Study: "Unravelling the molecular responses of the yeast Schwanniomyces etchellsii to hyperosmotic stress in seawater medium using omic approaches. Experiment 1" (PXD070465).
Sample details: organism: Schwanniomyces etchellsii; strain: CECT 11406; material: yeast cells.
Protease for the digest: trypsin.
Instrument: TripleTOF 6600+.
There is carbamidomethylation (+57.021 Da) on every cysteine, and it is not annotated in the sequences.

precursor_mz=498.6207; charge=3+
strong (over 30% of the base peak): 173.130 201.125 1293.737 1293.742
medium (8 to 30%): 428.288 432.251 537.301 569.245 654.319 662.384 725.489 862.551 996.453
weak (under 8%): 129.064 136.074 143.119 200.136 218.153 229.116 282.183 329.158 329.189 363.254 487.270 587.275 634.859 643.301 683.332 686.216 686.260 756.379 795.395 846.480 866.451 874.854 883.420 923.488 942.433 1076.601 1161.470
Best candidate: SLPGNYHILAPLAK
Conf.: strong
Mods: none; Chemical formula: C70H112N18O18; Monoisotopic mass: 1492.8402 Da; Precursor error: +0.0 ppm; Matched intensity: 53%
Fragment annotation: y2 (218.153); y4 (428.288); y7 (725.489); y7++ (363.254); y8 (862.551); y12 (1293.737); b2 (201.125); a2 (173.130); LAP internal (282.183); PGNYH internal (569.245); Y immonium (136.074)